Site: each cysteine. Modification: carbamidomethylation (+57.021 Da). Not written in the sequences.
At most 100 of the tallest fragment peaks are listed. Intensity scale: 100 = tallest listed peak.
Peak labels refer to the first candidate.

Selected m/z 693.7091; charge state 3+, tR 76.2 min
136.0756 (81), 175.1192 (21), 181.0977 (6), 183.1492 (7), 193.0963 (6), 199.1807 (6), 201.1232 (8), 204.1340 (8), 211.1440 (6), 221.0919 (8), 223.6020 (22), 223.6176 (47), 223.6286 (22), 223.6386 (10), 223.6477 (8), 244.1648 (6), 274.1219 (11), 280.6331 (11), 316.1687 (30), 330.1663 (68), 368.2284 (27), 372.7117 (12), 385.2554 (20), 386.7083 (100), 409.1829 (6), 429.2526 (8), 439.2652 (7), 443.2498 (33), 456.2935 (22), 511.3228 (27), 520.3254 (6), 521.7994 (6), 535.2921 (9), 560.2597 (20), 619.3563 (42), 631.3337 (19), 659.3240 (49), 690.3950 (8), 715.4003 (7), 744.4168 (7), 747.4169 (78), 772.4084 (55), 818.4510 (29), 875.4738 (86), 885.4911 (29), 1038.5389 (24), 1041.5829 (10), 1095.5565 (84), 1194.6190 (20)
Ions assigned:
| m/z | ion |
|---|---|
| 386.7083 | b_7²⁺ |
| 875.4738 | y_9 |
| 1095.5565 | y_11 |
| 136.0756 | imm Y |
| 747.4169 | y_7 |
| 330.1663 | b_6²⁺ |
| 772.4084 | b_7 |
| 659.3240 | b_6 |
| 619.3563 | y_5 |
| 443.2498 | b_8²⁺ |
| 818.4510 | y_8 |
| 885.4911 | b_8 |
| 368.2284 | y_3-NH3 |
| 1038.5389 | y_10 |
| 456.2935 | y_4 |
| 175.1192 | y_1 |
| 385.2554 | y_3 |
| 560.2597 | b_5 |
| 1194.6190 | y_12 |
| 631.3337 | b_12²⁺ |
| 280.6331 | b_5²⁺ |
| 1041.5829 | b_10 |
| 221.0919 | int(GY) |
| 690.3950 | y_6 |
| 183.1492 | int(PI-CO) |
| 439.2652 | y_4-NH3 |
| 744.4168 | a_7 |
| 409.1829 | int(DHGV) |
| 211.1440 | int(PI) |
| 193.0963 | int(GY-CO) |
Candidate: HLDHGVLLVGYGAGAYAPIR [very strong]
Calculated monoisotopic mass: 2078.1061 Da; Error: -0.3 ppm; Intensity explained: 79%; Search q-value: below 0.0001; Species: Cajanus cajan

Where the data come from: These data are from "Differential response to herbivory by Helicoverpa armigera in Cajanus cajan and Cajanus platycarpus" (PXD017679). Sampled organism(s): Cajanus cajan. Conditions of this sample: material: leaf. Digest: trypsin. Acquisition was done on Q Exactive HF.